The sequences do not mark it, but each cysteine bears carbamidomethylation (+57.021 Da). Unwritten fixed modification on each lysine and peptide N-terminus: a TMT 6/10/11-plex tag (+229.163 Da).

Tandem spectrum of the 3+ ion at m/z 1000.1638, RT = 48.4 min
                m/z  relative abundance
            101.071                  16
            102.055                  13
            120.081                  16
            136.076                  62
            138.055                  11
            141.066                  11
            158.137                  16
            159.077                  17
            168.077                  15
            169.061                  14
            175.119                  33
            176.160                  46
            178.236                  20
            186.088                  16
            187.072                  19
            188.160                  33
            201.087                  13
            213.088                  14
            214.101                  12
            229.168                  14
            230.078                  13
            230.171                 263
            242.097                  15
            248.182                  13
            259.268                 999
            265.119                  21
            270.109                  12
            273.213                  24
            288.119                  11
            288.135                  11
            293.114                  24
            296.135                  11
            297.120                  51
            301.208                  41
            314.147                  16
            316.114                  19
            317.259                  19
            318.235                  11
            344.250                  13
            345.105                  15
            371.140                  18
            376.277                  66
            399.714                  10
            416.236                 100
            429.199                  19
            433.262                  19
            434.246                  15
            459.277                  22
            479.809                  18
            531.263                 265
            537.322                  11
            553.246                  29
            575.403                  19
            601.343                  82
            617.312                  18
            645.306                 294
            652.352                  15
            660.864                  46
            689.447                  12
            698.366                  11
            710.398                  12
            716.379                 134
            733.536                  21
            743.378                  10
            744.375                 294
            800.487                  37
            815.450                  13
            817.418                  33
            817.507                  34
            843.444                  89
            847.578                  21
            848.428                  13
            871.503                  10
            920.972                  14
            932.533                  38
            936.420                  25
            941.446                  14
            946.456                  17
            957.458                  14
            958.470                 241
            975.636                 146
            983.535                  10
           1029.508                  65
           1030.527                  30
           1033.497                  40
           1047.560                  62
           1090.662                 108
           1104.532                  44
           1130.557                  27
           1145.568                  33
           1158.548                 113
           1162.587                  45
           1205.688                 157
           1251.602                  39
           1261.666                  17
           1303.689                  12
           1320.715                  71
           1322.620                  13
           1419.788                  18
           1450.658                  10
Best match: ADDNVVDAEYEEVN(deam)DDQNKK 99%
Elemental formula: C118[13C]12H203N28[15N]3O49
Calculated mass: 2997.4660 Da
Mass error: +1.2 ppm
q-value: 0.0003
Protein: Chaperone protein DnaK (dnaK, P17820)
Organism: Bacillus subtilis
Precursor neutral mass: 2997.470 Da
Peak identities: immonium Q (101.071), immonium E (102.055), immonium Y (136.076), internal-DA-CO (159.077), internal-DA (187.072), internal-AE (201.087), internal-DN (230.078), intact tag (230.171), internal-EY-CO (265.119), a1 (273.213), internal-EY (293.114), b1 (301.208), internal-DAE (316.114), internal-DDN (345.105), y1 (376.277), b2 (416.236), y4-NH3++ (479.809), b3 (531.263), y5-NH3++ (537.322), a4 (617.312), b4 (645.306), y7-NH3++ (652.352), y7++ (660.864), y8++ (710.398), a5 (716.379), y2 (733.536), b5 (744.375), a6 (815.450), b6 (843.444), y3 (847.578), y11++ (920.972), b7-NH3 (941.446), b7 (958.470), y4 (975.636), b8 (1029.508), y5 (1090.662), a9 (1130.557), b9 (1158.548), y6 (1205.688), y7-NH3 (1303.689), y7 (1320.715), y8 (1419.788), b11 (1450.658)

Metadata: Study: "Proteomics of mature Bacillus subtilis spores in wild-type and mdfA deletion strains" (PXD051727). The sample originates from Bacillus subtilis PY79. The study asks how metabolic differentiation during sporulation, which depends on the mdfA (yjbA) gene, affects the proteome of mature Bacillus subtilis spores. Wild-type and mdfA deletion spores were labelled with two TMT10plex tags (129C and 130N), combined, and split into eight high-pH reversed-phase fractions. The digestion used trypsin. Run on Orbitrap Fusion.